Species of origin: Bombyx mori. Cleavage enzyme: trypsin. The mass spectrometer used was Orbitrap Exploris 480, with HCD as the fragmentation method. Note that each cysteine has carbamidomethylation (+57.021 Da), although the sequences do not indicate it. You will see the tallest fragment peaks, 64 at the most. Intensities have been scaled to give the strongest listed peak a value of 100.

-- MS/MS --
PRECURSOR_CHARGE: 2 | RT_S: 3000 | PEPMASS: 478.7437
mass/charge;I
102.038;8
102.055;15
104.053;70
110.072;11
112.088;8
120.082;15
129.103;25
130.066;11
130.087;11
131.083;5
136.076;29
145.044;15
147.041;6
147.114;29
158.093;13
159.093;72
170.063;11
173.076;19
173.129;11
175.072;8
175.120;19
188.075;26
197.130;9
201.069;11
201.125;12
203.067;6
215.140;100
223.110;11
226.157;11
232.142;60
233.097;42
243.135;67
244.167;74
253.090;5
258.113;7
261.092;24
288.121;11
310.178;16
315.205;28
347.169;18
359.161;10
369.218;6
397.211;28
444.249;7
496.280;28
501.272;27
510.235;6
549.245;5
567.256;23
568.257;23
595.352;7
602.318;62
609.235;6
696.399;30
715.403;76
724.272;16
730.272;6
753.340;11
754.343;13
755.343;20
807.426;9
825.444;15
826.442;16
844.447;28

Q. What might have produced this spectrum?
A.
1. METVVSYK (near certain, 99%)

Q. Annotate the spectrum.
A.
y1 147.114
y2 310.178
y3 397.211
y4 496.280
y5 595.352
y6 696.399
y7 825.444
b2 261.092
y1-H2O 129.103
y1-NH3 130.087
y7-H2O 807.426
a2 233.097
immonium E 102.055
immonium M 104.053
immonium Y 136.076
y7 isotope 826.442

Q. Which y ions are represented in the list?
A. y1, y2, y3, y4, y5, y6 and y7.